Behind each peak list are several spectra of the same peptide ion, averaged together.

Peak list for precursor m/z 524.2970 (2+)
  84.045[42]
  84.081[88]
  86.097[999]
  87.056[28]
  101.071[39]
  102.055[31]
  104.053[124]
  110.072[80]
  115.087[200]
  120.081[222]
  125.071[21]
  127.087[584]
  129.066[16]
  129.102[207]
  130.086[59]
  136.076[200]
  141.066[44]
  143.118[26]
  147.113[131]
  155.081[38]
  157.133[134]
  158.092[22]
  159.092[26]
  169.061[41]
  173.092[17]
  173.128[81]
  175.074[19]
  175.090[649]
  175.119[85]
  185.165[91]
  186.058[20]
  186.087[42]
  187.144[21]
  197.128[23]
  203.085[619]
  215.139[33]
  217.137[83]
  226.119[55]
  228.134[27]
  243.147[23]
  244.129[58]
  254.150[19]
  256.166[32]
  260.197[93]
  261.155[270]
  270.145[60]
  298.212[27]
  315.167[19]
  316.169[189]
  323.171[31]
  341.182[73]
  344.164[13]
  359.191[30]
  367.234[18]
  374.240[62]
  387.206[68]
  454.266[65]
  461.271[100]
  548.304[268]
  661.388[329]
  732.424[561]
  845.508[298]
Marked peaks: 84.08 = imm. K-NH3; 86.10 = imm. L/I; 87.06 = imm. N; 104.05 = imm. M; 129.10 = y1-H2O+; 130.09 = y1-NH3+; 147.11 = y1+; 175.07 = int. SS; 175.09 = a2+; 203.09 = b2+; 228.13 = int. IN; 243.15 = y2-H2O+; 244.13 = y2-NH3+; 261.16 = y2+; 298.21 = int. IAL; 315.17 = int. SIN; 316.17 = b3+; 359.19 = int. ALSS; 374.24 = y3+; 387.21 = b4+; 461.27 = y4+; 548.30 = y5+; 661.39 = y6+; 732.42 = y7+; 845.51 = y8+
Peptide call: AMIALSSINK
Est. probability: 0.99
Alternatives: n/a
Modifications: none; Calculated monoisotopic mass: 1046.5794 Da; Share of listed intensity explained: 66%; Bonds covered: 8 of 9; Residues the ladder does not order: A1-M2

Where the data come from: Source organism: Escherichia coli. Fragmented by HCD.